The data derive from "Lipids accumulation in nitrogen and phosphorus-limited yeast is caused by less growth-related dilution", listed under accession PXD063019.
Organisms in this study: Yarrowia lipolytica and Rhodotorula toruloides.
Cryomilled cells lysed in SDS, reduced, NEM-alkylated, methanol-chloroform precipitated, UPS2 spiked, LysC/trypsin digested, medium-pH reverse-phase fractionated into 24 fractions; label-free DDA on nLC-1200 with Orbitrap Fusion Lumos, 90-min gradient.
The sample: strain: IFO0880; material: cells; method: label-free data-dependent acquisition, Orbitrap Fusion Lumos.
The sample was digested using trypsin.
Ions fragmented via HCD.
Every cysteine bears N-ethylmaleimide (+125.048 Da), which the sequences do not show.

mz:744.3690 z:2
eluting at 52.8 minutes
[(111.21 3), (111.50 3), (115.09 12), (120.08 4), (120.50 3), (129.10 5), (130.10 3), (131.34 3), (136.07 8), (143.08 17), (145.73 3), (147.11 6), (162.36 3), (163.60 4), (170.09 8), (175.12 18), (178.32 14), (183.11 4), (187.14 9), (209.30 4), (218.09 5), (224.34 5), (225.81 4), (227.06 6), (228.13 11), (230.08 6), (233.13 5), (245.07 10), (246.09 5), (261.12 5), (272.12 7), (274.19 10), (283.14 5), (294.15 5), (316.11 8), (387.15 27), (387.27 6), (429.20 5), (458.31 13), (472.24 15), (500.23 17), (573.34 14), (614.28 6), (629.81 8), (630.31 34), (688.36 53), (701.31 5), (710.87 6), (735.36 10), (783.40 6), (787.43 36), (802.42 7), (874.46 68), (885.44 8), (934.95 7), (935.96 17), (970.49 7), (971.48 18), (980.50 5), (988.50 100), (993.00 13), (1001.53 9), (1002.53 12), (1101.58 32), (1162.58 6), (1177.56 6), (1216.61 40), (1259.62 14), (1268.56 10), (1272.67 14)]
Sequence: AAEDLNSVDDAIVR, probability 0.99
Modified residues: none; Elemental formula: C61H102N18O25; Theoretical neutral mass: 1486.7264 Da; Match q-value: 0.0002; Observed mass: 1486.723 Da
Annotated peaks:
ion	m/z
a2	115.09
b2	143.08
y1	175.12
ED-18 internal	227.06
LN internal	228.13
ED internal	245.07
b3	272.12
y2	274.19
AED internal	316.11
b4	387.15
y3	387.27
AEDL internal	429.20
y4	458.31
a5	472.24
b5	500.23
y5	573.34
b6	614.28
y6	688.36
b7	701.31
precursor-18^2	735.36
y7	787.43
y8	874.46
y9-18	970.49
y9-17	971.48
y9	988.50
y10	1101.58
y11	1216.61